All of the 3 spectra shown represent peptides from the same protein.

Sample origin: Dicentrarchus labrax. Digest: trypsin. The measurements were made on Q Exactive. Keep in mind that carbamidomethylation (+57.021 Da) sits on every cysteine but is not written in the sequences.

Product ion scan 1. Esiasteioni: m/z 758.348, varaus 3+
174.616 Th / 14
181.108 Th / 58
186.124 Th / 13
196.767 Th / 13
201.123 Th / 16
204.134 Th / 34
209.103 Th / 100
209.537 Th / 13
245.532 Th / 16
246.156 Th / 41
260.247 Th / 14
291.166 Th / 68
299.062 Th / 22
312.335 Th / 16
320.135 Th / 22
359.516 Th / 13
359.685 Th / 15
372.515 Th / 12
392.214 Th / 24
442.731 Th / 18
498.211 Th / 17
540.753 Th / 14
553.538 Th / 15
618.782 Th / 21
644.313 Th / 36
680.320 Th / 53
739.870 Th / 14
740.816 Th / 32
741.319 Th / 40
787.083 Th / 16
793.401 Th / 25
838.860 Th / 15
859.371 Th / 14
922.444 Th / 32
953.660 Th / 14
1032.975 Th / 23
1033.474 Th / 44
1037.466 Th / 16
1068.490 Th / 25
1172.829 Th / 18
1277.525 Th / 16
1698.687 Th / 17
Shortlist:
* HAEQERDELQDEISNSTSGK (prob. 99%)
Fragment matches: 209.103: b2 | 291.166: y3 | 181.108: a2 | 680.320: y7 | 1033.474: y18²⁺ 13C | 741.319: b12²⁺ 13C | 204.134: y2 | 740.816: b12²⁺ | 922.444: y9 | 1068.490: y19²⁺ | 793.401: y8 | 392.214: y4 | 1032.975: y18²⁺ | 320.135: b3-H2O | 618.782: b10²⁺ | 498.211: b8²⁺ | 1037.466: y10 | 201.123: int IS | 186.124: y2-H2O

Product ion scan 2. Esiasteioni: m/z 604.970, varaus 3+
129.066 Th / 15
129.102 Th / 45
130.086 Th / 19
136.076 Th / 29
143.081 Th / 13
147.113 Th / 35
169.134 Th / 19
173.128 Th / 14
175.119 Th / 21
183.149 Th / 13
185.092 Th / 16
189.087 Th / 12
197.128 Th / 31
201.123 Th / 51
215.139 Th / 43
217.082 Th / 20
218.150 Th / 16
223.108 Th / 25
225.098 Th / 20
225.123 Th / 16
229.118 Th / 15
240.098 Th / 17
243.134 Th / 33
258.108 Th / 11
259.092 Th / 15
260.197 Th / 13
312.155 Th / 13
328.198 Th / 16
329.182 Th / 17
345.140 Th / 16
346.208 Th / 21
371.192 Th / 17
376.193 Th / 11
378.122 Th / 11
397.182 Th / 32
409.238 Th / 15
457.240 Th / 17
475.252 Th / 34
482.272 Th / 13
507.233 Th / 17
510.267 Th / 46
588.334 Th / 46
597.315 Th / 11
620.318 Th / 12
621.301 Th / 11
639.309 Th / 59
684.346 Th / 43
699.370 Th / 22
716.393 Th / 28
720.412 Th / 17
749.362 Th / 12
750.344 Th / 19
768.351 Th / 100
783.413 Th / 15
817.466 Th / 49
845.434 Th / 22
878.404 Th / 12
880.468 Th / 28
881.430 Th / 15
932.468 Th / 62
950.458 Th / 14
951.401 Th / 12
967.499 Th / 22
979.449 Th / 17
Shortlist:
* HSTALEELSEQLEQAK (prob. 99%)
Fragment matches: 768.351: b7 | 932.468: y8 | 639.309: b6 | 201.123: y2-NH3 | 588.334: y5 | 510.267: b5 | 129.102: y1-H2O | 215.139: int LE-CO | 147.113: y1 | 475.252: y4 | 243.134: int LE | 397.182: b4 | 716.393: y6 | 699.370: y6-NH3 | 845.434: y7 | 346.208: y3 | 217.082: int SE | 225.098: b2 | 750.344: b7-H2O | 130.086: y1-NH3 | 457.240: y4-H2O | 240.098: int EQ-H2O | 371.192: int EQL | 329.182: y3-NH3 | 345.140: int SEQ | 218.150: y2 | 328.198: y3-H2O | 225.123: int LE-H2O | 259.092: int EE | 881.430: b8 | 950.458: b9-H2O | 482.272: a5 | 189.087: int ST | 258.108: int EQ | 621.301: b6-H2O
Another precursor seems to contribute: DITEEIMSGGR [z=2] - 175.119: y1 | 229.118: b2 | 376.193: y4 | 507.233: y5 | 620.318: y6 | 749.362: y7 | 878.404: y8 | 979.449: y9

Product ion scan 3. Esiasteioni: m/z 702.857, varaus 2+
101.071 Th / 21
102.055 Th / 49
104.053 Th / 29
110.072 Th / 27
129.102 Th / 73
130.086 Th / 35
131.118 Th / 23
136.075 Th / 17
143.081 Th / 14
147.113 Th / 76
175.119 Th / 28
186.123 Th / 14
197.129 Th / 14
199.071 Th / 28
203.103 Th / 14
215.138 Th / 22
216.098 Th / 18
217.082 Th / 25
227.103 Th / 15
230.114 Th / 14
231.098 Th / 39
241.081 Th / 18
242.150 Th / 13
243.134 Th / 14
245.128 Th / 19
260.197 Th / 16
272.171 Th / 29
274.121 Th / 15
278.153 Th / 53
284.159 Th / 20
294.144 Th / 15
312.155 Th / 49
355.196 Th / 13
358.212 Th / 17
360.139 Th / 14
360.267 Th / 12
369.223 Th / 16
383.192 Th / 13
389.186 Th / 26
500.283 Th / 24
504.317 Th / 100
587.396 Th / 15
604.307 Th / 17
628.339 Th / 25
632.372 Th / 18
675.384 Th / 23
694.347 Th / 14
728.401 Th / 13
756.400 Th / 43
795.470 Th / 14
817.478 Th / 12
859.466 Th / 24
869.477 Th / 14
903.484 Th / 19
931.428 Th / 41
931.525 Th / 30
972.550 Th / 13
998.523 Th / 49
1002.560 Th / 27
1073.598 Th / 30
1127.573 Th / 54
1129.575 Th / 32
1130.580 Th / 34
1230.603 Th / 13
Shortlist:
* RTLEQQLEEMK (prob. 90%)
Fragment matches: 147.113: y1 | 129.102: y1-H2O | 1127.573: b9 | 278.153: y2 | 998.523: b8 | 102.055: immonium E | 756.400: b6 | 130.086: y1-NH3 | 104.053: immonium M | 389.186: y3-H2O | 628.339: b5 | 500.283: b4 | 101.071: immonium Q | 869.477: b7 | 694.347: p-NH3²⁺ | 728.401: a6 | 1230.603: y10-H2O

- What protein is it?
  Myosin-10 (LOC127356306, A0A8C4I0B1).